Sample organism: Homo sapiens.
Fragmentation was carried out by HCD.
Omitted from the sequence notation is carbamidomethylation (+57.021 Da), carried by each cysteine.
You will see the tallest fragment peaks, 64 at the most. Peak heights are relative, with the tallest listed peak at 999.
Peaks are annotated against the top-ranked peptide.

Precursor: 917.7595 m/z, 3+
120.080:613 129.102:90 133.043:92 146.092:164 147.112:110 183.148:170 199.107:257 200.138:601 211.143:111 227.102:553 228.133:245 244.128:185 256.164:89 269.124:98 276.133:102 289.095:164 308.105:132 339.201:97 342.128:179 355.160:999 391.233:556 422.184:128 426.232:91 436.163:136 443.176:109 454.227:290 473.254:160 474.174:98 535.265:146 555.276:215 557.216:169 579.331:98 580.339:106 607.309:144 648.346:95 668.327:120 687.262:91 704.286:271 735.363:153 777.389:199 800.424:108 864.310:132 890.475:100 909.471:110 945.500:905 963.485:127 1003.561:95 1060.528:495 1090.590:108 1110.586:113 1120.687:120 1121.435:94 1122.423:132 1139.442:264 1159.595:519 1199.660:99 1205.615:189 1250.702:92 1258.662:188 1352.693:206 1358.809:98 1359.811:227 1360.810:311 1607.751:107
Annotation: {"internal-QPE": 355.160, "y8": 945.500, "immonium F": 120.080, "internal-QV-CO": 200.138, "y3": 391.233, "b2": 227.102, "y10": 1159.595, "y9": 1060.528, "internal-PEQV": 454.227, "b6": 704.286, "b9": 1139.442, "a2": 199.107, "internal-QV": 228.133, "internal-PIQTD": 555.276, "y11": 1258.662, "b3": 342.128, "internal-PI-CO": 183.148, "b5": 557.216, "y8++": 473.254, "y6": 735.363, "y5": 607.309, "internal-CFQ": 436.163, "b9-NH3": 1122.423, "b7": 864.310, "internal-FC": 308.105, "internal-PEQVVD": 668.327, "internal-PI": 211.143, "y1": 147.112, "b4": 443.176, "internal-FQ": 276.133, "internal-PIQ": 339.201, "b9-H2O": 1121.435, "immonium C(cam)": 133.043, "b6-NH3": 687.262, "y1-H2O": 129.102}
Leading candidate: PEDTNFCFQPEQVVDPIQTDPFK (confident)
Molecular formula: C123H179N29O41S; Calculated monoisotopic mass: 2750.2534 Da; Precursor mass error: +1.2 ppm; Share of listed intensity explained: 71%; Bonds covered: 15 of 22; From protein: Microtubule-associated protein 4 (MAP4, P27816); Location: 120-142; Species: Homo sapiens; Observed mass: 2750.257 Da